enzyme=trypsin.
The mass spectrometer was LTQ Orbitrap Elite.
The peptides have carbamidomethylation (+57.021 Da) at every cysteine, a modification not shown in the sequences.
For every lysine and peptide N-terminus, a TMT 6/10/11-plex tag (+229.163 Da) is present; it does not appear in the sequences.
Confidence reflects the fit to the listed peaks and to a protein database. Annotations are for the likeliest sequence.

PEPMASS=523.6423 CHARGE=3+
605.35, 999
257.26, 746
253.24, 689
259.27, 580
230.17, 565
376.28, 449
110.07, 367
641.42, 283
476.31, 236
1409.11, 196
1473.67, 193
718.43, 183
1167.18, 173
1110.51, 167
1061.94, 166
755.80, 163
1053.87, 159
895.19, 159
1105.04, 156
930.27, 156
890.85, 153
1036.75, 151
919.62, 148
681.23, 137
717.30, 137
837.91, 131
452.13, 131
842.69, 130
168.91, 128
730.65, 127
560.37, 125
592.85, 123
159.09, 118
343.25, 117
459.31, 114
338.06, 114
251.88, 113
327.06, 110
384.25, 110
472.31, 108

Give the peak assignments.
230.17	cleaved tag
376.28	y1
476.31	b2
605.35	b3
718.43	b4

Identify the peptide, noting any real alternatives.
FVELTCTIK
Probability: 0.95

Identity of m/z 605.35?
For m/z 605.35, the assignment is b3: the first 3 residues (FVE), charge 1+.

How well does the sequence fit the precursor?
With a calculated m/z of 523.6423, the error comes to +0.1 ppm.